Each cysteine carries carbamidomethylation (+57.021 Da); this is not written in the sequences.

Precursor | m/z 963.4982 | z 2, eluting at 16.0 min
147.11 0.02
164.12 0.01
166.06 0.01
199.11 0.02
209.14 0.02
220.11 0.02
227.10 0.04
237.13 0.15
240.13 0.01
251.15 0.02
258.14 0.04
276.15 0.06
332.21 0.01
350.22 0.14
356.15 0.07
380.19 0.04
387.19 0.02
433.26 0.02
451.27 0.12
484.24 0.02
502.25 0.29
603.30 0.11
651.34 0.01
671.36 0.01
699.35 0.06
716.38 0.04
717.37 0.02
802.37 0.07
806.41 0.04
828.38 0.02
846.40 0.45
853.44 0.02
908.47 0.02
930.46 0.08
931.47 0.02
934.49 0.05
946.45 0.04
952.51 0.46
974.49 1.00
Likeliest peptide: ITM[Oxidation]QNLNDRLASYLEK selected as M+1, probability 30%
Measured neutral mass: 1924.982 Da (M+1 peak)
Peak identities: {"147.11": "y1+", "258.14": "y2-H2O+", "276.15": "y2+", "699.35": "b6-H2O+", "717.37": "b6+"}

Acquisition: The biological source of the sample is Homo sapiens. Cryo-milled skin was extracted step-wise into a cellular fraction (NaCl/CHAPS), a soluble ECM fraction (chaotrope) and an insoluble ECM fraction (CNBr digest). Each fraction was digested by FASP with trypsin and analysed by nanoLC C18 120-min gradient on an LTQ Orbitrap Velos with top-20 CID. Conditions of this sample: material: skin, forearm (sun-exposed); extract: cellular fraction (NaCl/CHAPS). Protease used: trypsin. Spectrometer: LTQ Orbitrap Velos.